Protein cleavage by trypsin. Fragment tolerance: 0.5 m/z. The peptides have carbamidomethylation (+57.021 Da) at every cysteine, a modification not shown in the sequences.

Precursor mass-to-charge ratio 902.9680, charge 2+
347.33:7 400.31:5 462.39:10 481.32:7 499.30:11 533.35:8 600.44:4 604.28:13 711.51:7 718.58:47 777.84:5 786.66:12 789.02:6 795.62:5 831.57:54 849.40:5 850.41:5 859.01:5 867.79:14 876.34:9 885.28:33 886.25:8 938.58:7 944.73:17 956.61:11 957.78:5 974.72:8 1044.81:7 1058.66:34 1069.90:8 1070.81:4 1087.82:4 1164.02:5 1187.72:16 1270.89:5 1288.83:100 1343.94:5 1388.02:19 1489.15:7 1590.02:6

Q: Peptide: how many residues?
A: A total of 17 residues.

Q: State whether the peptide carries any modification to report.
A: No reportable modification.

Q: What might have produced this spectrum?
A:
1. SQTTVTENIINAADSLK 99%

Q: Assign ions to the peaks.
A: 347.33 y3; 400.31 b4-H2O; 462.39 y4; 499.30 b5-H2O; 533.35 y5; 600.44 b6-H2O; 604.28 y6; 718.58 y7; 786.66 y15-H2O++; 795.62 y15++; 831.57 y8; 944.73 y9; 956.61 b9-H2O; 957.78 b9-H2O 13C; 974.72 b9; 1058.66 y10; 1069.90 b10-H2O; 1087.82 b10; 1187.72 y11; 1270.89 y12-H2O; 1288.83 y12; 1343.94 b13; 1388.02 y13; 1489.15 y14; 1590.02 y15